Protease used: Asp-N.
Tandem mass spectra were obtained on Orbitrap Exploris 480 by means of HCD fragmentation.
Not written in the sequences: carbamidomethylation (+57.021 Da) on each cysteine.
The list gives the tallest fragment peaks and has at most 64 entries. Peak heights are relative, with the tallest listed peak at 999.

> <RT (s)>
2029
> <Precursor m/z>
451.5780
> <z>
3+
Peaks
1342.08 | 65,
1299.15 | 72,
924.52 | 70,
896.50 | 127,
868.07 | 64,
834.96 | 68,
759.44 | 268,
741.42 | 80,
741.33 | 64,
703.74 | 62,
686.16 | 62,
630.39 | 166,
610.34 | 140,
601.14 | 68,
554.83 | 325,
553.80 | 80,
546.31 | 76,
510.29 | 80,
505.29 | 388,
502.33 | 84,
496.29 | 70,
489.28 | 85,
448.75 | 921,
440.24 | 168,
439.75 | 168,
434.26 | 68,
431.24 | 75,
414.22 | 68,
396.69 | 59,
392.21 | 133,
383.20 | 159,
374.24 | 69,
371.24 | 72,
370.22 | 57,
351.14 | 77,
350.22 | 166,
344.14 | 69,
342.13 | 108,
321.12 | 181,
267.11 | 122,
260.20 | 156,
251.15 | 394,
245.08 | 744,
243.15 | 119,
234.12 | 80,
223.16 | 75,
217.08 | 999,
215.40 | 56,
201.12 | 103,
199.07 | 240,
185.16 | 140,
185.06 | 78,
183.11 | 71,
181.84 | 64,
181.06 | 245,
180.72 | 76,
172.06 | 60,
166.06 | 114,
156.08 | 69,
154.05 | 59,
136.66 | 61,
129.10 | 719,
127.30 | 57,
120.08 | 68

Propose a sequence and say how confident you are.
DEVLHEGAKNKL
Certainty: confident

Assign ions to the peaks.
217.08 [a2+] | 223.16 [internal-LH-CO] | 243.15 [internal-KN] | 245.08 [b2+] | 251.15 [internal-LH] | 260.20 [y2+] | 267.11 [internal-HE] | 344.14 [b3+] | 350.22 [internal-VLH] | 370.22 [y10+++] | 371.24 [internal-KNK] | 374.24 [y3+] | 439.75 [y8-H2O++] | 440.24 [y8-NH3++] | 448.75 [y8++] | 496.29 [y9-H2O++] | 502.33 [y4+] | 505.29 [y9++] | 546.31 [y10-NH3++] | 554.83 [y10++] | 610.34 [y11-H2O++] | 630.39 [y6+] | 741.42 [y7-H2O+] | 759.44 [y7+] | 896.50 [y8+]